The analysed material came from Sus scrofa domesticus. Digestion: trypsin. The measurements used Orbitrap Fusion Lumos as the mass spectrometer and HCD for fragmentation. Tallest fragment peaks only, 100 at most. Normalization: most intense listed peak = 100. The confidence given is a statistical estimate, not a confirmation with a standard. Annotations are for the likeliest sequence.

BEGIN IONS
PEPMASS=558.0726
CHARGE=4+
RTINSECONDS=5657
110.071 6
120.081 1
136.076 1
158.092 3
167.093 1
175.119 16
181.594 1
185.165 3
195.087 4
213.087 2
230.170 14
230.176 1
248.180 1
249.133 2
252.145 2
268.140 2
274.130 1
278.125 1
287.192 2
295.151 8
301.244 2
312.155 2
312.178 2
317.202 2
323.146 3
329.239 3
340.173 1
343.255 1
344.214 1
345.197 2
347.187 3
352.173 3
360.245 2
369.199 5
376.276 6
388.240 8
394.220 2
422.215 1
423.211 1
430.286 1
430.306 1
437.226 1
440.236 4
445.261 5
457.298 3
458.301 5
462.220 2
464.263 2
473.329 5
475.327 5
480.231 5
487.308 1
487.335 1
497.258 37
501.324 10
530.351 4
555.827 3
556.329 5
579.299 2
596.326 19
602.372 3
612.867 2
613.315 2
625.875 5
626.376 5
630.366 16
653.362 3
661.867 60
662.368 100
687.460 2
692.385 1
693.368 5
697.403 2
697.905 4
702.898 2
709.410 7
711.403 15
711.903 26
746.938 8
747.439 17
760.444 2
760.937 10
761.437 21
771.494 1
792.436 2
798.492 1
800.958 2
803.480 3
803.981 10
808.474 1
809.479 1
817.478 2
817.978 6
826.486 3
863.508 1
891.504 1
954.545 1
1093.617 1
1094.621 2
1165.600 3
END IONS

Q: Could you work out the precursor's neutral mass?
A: 2228.261 Da, calculated as (m/z − 1.00728) × 4.

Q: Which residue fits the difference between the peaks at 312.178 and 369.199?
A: The observed gap, 57.021, agrees with the residue mass of glycine (G), 57.021.

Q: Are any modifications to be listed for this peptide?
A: Yes, report a TMT 6/10/11-plex tag on the N-terminus.

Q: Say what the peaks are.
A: 110.071 -> imm H; 158.092 -> y1-NH3; 167.093 -> int GH-CO; 175.119 -> y1; 195.087 -> int GH; 213.087 -> int PD; 230.170 -> cleaved tag; 249.133 -> y5(2+); 287.192 -> b1; 295.151 -> y2-NH3; 312.155 -> int PDV; 312.178 -> y2; 323.146 -> int GAGH; 352.173 -> y3-NH3; 360.245 -> a2; 369.199 -> y3; 388.240 -> b2; 423.211 -> y4-NH3; 440.236 -> y4; 473.329 -> a3; 480.231 -> y5-NH3; 497.258 -> y5; 501.324 -> b3; 555.827 -> b8(2+); 579.299 -> y6-NH3; 596.326 -> y6; 602.372 -> a4; 630.366 -> b4; 661.867 -> b10(2+); 692.385 -> y7-NH3; 693.368 -> int PVQRPD; 709.410 -> y7; 711.403 -> b11(2+); 711.903 -> b11(2+) iso1; 760.937 -> b12(2+); 798.492 -> a6; 808.474 -> y8; 817.478 -> b13(2+); 826.486 -> b6; 954.545 -> b7; 1093.617 -> b8-NH3; 1094.621 -> b8-NH3 iso1

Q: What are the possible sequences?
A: [TMT6plex]-GTLEPVQRPDVVLVGAGHR 99%

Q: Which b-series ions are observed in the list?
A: b1, b2, b3, b4, b6, b7, b8, b10, b11, b12 and b13.

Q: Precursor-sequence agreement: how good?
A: theoretical_mz=558.0721; error=+0.9 ppm.